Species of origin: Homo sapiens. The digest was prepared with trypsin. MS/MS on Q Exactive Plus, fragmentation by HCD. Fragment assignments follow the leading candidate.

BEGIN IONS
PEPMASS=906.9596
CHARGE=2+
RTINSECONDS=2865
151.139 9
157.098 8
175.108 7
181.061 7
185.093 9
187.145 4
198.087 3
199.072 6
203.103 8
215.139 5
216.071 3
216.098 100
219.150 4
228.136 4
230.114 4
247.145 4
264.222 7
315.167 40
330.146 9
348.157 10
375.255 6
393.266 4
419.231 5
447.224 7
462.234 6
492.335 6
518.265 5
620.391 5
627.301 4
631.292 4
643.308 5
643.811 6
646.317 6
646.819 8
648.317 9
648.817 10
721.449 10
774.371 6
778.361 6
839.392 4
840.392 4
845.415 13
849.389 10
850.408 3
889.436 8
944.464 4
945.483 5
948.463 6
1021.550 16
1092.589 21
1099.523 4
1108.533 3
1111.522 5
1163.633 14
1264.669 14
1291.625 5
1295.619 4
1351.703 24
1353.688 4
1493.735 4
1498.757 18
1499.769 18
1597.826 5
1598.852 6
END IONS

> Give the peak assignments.
y1 (151.139), y2 (264.222), y3 (393.266), y4 (492.335), y5 (620.391), y6 (721.449), y9 (1021.550), y10 (1092.589), y11 (1163.633), y12 (1264.669), y13 (1351.703), y14 (1498.757), y15 (1597.826), b2 (216.098), b3 (315.167), b4 (462.234), y3-H2O (375.255), b2-H2O (198.087), b2-NH3 (199.072), b8-H2O (774.371), internal VF-CO (219.150), internal QV (228.136), internal QT (230.114), internal VF (247.145), y14 iso1 (1499.769)

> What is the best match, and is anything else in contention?
#1 SQVFSTAADGQTQVEIK[+4.0251], probability 90%

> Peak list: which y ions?
y1, y2, y3, y4, y5, y6, y9, y10, y11, y12, y13, y14 and y15.